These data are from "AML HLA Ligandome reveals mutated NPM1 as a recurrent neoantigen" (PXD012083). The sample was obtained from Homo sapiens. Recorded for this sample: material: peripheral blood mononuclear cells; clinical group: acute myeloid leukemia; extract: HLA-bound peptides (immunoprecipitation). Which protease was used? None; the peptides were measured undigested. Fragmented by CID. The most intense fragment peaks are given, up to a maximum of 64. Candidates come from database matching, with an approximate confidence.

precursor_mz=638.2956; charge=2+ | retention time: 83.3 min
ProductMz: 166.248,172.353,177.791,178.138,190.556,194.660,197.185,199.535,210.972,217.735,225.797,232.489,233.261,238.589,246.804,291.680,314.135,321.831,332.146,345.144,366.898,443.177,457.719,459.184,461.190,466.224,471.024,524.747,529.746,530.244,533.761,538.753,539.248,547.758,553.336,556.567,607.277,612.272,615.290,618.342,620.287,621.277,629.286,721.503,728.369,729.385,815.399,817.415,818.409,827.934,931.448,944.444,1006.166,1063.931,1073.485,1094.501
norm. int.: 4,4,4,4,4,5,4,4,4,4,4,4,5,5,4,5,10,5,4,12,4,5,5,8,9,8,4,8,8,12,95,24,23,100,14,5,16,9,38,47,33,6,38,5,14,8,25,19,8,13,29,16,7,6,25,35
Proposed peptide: TTEESLRNYY
Estimated confidence: high, 99%
Next best: -
Modifications: none; Calculated mass: 1274.5779 Da; Precursor mass error: -1.0 ppm; Share of listed intensity explained: 54%; Backbone bonds with an ion: 8 of 9; Protein match: Heterogeneous nuclear ribonucleoproteins A2/B1 (HNRNPA2B1, P22626); Protein positions: 32-41; Species: Homo sapiens; Order not shown by the fragments: none
Fragment assignments: b3-18 = 314.14, b3 = 332.15, y2 = 345.14, b4-18 = 443.18, b8-17(2+) = 457.72, y3 = 459.18, b4 = 461.19, b8(2+) = 466.22, b9-18(2+) = 538.75, b9-17(2+) = 539.25, b9(2+) = 547.76, y4 = 615.29, p-18(2+) = 629.29, y5 = 728.37, y6 = 815.40, b7 = 817.42, b8 = 931.45, y7 = 944.44, y8 = 1073.49, b9 = 1094.50